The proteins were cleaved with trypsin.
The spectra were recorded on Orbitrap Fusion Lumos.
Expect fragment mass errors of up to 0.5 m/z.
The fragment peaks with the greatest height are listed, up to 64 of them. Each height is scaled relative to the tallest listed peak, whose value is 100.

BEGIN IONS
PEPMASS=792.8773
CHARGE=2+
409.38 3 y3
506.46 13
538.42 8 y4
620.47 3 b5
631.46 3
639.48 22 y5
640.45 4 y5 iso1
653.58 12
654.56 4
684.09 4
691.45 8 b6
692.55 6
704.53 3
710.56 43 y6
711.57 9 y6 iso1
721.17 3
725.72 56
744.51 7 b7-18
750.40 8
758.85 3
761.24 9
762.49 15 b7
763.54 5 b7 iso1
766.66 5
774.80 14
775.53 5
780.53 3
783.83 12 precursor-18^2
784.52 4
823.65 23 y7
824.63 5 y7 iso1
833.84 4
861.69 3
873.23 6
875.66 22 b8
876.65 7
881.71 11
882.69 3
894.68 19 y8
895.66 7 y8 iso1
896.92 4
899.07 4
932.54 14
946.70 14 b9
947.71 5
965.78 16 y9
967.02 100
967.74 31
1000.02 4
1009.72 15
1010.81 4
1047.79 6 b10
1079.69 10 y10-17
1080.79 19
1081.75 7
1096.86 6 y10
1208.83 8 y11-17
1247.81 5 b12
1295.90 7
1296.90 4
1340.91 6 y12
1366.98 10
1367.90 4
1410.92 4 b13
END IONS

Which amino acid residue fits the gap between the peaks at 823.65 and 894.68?
The separation is 71.03, consistent with alanine (A) at residue mass 71.04.

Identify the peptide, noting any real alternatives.
1. LMDEMAAIATEAYR (prob. 0.99)

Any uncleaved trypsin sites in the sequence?
The peptide contains none.